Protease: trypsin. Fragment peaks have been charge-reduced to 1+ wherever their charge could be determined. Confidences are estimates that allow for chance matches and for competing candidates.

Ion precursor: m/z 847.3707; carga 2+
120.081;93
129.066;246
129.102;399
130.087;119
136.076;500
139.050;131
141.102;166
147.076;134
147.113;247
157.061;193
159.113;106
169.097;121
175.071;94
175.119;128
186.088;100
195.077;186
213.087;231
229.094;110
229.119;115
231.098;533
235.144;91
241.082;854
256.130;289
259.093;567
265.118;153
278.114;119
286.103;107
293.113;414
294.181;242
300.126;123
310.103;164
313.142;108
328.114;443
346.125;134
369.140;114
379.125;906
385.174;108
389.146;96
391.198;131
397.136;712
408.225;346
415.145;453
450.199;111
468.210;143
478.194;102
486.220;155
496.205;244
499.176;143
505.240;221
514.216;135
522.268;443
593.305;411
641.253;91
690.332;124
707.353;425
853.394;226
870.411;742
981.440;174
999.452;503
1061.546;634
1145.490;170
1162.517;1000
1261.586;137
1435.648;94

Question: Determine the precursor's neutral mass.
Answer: Take the m/z, subtract 1.00728, multiply what remains by 2, and you get 1692.727 Da.

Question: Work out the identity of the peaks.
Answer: 120.081 (F immonium), 129.102 (y1-H2O), 130.087 (y1-NH3), 136.076 (Y immonium), 147.076 (int SS-CO), 147.113 (y1), 157.061 (int SS-H2O), 175.071 (int SS), 186.088 (int NA), 229.094 (int NN), 231.098 (a2), 241.082 (b2-H2O), 259.093 (b2), 265.118 (int YE-CO), 278.114 (int YN), 293.113 (int YE), 294.181 (y2), 328.114 (b3-H2O), 346.125 (b3), 391.198 (y3-NH3), 408.225 (y3), 415.145 (b4-H2O), 478.194 (int EYNA), 505.240 (y4-NH3), 514.216 (b5-H2O), 522.268 (y4), 593.305 (y5), 707.353 (y6), 870.411 (y7), 981.440 (y8-H2O), 999.452 (y8), 1145.490 (y9-NH3), 1162.517 (y9), 1261.586 (y10), 1435.648 (y12)

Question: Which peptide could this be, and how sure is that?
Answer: EESSVYEYNANNFK
Confidence: 99%
Next best: -

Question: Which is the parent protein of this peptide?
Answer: Thioredoxin domain-containing protein 5 homolog (LOC118269527, A0A9R0EKH7, Spodoptera frugiperda), residues 20 to 33 (not unique: other genes encoding it, 1).

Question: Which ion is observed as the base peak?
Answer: The identity of the m/z 1162.517 peak is y9: the last 9 residues (YEYNANNFK), charge 1+.